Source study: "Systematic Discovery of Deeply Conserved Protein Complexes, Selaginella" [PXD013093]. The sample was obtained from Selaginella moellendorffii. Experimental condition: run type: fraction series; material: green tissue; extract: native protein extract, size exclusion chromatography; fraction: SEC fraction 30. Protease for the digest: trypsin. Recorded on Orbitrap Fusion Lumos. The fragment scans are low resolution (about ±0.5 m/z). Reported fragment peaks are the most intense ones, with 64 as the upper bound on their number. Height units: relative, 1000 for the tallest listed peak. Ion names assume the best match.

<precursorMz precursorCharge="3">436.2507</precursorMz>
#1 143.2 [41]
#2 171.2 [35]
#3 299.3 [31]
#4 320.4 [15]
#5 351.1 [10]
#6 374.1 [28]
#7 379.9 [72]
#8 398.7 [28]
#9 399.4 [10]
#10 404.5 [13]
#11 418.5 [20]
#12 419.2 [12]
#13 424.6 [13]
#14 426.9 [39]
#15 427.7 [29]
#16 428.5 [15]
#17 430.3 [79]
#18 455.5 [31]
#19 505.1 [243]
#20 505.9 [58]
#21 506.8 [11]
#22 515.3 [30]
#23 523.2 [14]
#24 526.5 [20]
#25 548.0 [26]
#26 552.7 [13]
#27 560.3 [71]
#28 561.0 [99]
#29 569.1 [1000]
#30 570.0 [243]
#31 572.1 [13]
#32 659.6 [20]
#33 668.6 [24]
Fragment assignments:
455.5: y8²⁺
505.1: y9²⁺
569.1: y10²⁺
171.2: b2
299.3: b3
143.2: a2
Top hit: GLQVLFTDGTKK
Confidence: 0.90
Calculated mass: 1305.7293 Da; Neutral mass: 1305.730 Da